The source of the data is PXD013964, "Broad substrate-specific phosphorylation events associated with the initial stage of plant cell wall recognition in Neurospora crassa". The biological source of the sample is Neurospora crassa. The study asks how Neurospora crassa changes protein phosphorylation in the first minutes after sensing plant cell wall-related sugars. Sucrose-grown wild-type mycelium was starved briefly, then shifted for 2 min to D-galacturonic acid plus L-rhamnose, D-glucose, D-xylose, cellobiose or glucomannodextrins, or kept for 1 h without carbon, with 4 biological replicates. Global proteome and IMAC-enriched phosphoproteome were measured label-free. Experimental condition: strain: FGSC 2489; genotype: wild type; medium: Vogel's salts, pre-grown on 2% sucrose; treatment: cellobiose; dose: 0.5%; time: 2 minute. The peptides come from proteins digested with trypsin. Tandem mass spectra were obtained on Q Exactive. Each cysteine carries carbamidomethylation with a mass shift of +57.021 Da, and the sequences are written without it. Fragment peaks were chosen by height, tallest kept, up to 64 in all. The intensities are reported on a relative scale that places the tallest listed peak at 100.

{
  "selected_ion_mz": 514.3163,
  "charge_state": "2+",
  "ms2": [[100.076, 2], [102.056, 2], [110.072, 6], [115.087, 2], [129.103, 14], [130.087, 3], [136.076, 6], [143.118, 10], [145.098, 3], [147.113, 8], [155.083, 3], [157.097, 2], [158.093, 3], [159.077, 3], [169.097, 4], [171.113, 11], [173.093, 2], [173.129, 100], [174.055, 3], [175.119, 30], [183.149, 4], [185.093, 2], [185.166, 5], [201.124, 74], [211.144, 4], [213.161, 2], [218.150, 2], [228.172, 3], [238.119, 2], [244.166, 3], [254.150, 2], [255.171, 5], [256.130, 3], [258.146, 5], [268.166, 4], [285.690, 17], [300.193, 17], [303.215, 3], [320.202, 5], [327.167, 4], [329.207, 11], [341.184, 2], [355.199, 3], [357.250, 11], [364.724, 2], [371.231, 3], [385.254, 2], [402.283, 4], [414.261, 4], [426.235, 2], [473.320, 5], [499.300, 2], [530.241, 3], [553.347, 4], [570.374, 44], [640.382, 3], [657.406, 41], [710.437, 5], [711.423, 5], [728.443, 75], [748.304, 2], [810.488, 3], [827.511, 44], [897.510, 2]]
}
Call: SLVASPAVKR
How sure: 99%
Formula: C45H82N14O13
Precursor error: -0.5 ppm
Bond coverage: 8 of 9
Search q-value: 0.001
Measured neutral mass: 1026.618 Da
Termini: one end was not made by the enzyme
Order not shown by the fragments: S1-L2
Explained peaks: 143.118 is internal VA-28, 157.097 is internal SP-28, 158.093 is y1-17, 159.077 is internal AS, 169.097 is internal PA, 171.113 is internal VA, 173.129 is a2, 175.119 is y1, 185.093 is internal SP, 185.166 is internal LV-28, 201.124 is b2, 213.161 is internal LV, 228.172 is internal VK, 238.119 is internal ASP-18, 256.130 is internal ASP, 258.146 is internal VAS, 268.166 is internal PAV, 285.690 is y5(2+), 300.193 is b3, 303.215 is y2, 320.202 is y6-18(2+), 327.167 is internal ASPA, 329.207 is y6(2+), 355.199 is internal VASP, 364.724 is y7(2+), 371.231 is b4, 385.254 is y3-17, 402.283 is y3, 414.261 is y8(2+), 473.320 is y4, 553.347 is y5-17, 570.374 is y5, 640.382 is y6-17, 657.406 is y6, 710.437 is y7-18, 711.423 is y7-17, 728.443 is y7, 810.488 is y8-17, 827.511 is y8